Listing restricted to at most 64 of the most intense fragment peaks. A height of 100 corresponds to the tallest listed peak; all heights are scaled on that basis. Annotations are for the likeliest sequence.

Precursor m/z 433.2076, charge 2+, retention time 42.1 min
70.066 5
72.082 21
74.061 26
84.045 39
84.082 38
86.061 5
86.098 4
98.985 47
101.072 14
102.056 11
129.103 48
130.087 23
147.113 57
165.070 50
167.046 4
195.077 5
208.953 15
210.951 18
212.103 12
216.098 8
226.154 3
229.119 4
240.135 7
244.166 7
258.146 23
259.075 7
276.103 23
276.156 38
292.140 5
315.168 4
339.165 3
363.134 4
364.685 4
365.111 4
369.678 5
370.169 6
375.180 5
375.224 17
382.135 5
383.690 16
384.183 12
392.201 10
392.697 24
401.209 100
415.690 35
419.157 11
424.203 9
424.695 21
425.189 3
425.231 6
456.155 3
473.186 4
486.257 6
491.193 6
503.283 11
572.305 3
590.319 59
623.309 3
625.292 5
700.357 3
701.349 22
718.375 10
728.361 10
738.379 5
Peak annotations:
m/z 72.082: V immonium
m/z 84.045: E-H2O immonium
m/z 84.082: K-NH3 immonium
m/z 101.072: Q immonium
m/z 102.056: E immonium
m/z 129.103: y1-H2O
m/z 130.087: y1-NH3
m/z 147.113: y1
m/z 212.103: b2-CH4SO
m/z 258.146: y2-H2O
m/z 259.075: b2-NH3
m/z 276.103: b2
m/z 276.156: y2
m/z 315.168: internal-SQV
m/z 363.134: b3
m/z 375.224: y3
m/z 401.209: precursor-CH4SO^2
m/z 424.203: precursor-H2O^2
m/z 424.695: precursor-NH3^2
m/z 473.186: b4-H2O
m/z 486.257: y4-NH3
m/z 491.193: b4
m/z 503.283: y4
m/z 572.305: y5-H2O
m/z 590.319: y5
m/z 700.357: y6-H2O
m/z 701.349: y6-NH3
m/z 718.375: y6
Proposed peptide: M[Oxidation]QSQVEK, confident
PTMs: oxidation on M1
Calculated mass: 864.4011 Da
Precursor mass error: -0.5 ppm
Share of listed intensity explained: 62%
Cleavages seen: 6 of 6
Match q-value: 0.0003
From protein: Deadenylation-dependent mRNA-decapping factor PAT1 (PAT1, P25644)
Residues: 353-359
Taxon: Saccharomyces cerevisiae
Neutral mass: 864.401 Da

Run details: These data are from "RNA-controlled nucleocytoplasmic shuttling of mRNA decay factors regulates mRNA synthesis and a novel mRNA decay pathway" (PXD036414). The sample analysed here came from Saccharomyces cerevisiae. Experimental condition: treatment: anti-FLAG pull-down (bait Xrn1-FLAG); extract: SDS-PAGE in-gel tryptic digest. The protein sample was treated with trypsin for digestion. Mass spectrometer: Q Exactive. Fragmentation method: HCD.